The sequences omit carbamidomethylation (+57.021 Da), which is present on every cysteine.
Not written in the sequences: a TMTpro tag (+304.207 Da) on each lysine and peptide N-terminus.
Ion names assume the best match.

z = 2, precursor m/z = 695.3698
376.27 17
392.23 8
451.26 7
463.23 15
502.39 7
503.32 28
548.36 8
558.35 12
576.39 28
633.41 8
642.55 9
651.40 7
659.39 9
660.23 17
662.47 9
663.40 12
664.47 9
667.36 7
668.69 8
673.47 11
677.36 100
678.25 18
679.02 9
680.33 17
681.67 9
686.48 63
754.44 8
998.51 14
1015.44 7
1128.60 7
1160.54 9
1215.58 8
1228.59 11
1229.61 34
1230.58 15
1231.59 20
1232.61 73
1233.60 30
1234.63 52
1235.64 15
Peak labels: 392.23 -> b1, 686.48 -> precursor-H2O²⁺, 754.44 -> b4, 998.51 -> y9, 1015.44 -> b7, 1128.60 -> b8, 1215.58 -> b9
Rank 1: SFSQSSSLSR
Confidence in the match: 0.90
Close rivals: none in contention
Formula: C52[13C]7H97N15[15N]2O21
Monoisotopic mass: 1388.7220 Da
Precursor error: +2.2 ppm
Cleavages seen: 5 of 9
Protein match: Zinc finger protein 655 (ZNF655, Q8N720)
Protein positions: 248-257

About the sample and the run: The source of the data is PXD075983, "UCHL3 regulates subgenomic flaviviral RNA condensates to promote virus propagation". Material from Homo sapiens was analysed. Sample details: strain: HEK293; material: streptavidin pulldown of cell lysate; extract: biotinylated proteins (BASU proximity labelling, streptavidin enrichment); mixed conditions: ZIKV sfRNA-BoxB or control RNA motif, Zika virus or mock infection. The peptides come from proteins digested with trypsin. Spectra were recorded on Q Exactive HF using CID fragmentation. Low-resolution MS/MS; allow 0.5 m/z on fragment masses.